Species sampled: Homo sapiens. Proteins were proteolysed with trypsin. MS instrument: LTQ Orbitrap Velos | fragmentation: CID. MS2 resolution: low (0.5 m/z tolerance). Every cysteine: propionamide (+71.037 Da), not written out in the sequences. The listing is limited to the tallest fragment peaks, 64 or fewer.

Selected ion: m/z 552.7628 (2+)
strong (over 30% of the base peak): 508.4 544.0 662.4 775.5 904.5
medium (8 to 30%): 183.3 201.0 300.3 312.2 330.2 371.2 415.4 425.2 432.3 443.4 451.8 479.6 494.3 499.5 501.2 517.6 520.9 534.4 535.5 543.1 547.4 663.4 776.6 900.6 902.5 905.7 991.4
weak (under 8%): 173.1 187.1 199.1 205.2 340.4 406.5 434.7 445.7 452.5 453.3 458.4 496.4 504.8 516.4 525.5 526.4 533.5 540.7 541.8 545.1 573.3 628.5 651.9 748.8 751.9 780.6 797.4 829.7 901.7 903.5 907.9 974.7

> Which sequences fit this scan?
LSELDDRADA (0.99)

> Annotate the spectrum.
183.3 b2-H2O, 187.1 y2-H2O, 205.2 y2, 312.2 b3-H2O, 330.2 b3, 432.3 y4, 443.4 b4, 496.4 y9²⁺, 508.4 b9²⁺, 544.0 prec-H2O²⁺, 547.4 y5, 662.4 y6, 663.4 y6+i, 775.5 y7, 776.6 y7+i, 900.6 b8, 901.7 b8+i, 904.5 y8, 905.7 y8+i, 991.4 y9